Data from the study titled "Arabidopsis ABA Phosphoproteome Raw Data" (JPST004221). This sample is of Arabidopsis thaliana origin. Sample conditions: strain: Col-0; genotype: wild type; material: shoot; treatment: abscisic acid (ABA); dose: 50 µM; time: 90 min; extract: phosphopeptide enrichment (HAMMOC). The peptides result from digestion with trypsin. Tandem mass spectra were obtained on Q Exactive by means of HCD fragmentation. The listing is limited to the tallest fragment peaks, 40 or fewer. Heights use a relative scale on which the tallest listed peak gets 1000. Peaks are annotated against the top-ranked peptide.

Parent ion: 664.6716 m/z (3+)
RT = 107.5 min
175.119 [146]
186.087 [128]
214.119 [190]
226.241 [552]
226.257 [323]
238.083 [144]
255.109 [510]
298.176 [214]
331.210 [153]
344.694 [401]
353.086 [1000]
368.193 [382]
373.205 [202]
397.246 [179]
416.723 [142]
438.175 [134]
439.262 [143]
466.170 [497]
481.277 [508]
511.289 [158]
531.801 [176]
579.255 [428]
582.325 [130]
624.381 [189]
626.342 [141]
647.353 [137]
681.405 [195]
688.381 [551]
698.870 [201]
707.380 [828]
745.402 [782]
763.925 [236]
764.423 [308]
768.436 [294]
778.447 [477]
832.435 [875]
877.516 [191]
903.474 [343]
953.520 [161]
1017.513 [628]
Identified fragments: y(1) (175.119) | int. GQ (186.087) | int. VN (214.119) | b(3)-H3PO4 (255.109) | int. LPS (298.176) | y(3) (331.210) | y(6)++ (344.694) | b(3) (353.086) | b(4)-H3PO4 (368.193) | y(7)++ (373.205) | int. PSLV (397.246) | y(8)++ (416.723) | a(4) (438.175) | b(4) (466.170) | b(5)-H3PO4 (481.277) | int. PSLVN (511.289) | b(5) (579.255) | int. PSLVNA (582.325) | y(6)-CH4SO (624.381) | y(7)-CH4SO (681.405) | y(6) (688.381) | y(14)-NH3++ (698.870) | y(14)++ (707.380) | y(7) (745.402) | y(15)++ (763.925) | y(15)++ isotope (764.423) | y(8)-CH4SO (768.436) | b(8)-H3PO4 (778.447) | y(8) (832.435) | b(9)-H3PO4 (877.516) | y(9) (903.474) | y(10)-CH4SO (953.520) | y(10) (1017.513)
Top hit: S(ph)GQLLPSLVNASGPLM(ox)GVR
Conf.: near certain
Mods: phosphorylation on S1 and oxidation on M16
Elemental formula: C82H143N24O29PS
Calculated monoisotopic mass: 1990.9911 Da
Backbone bonds with an ion: 10 of 18
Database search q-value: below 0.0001
Precursor neutral mass: 1990.993 Da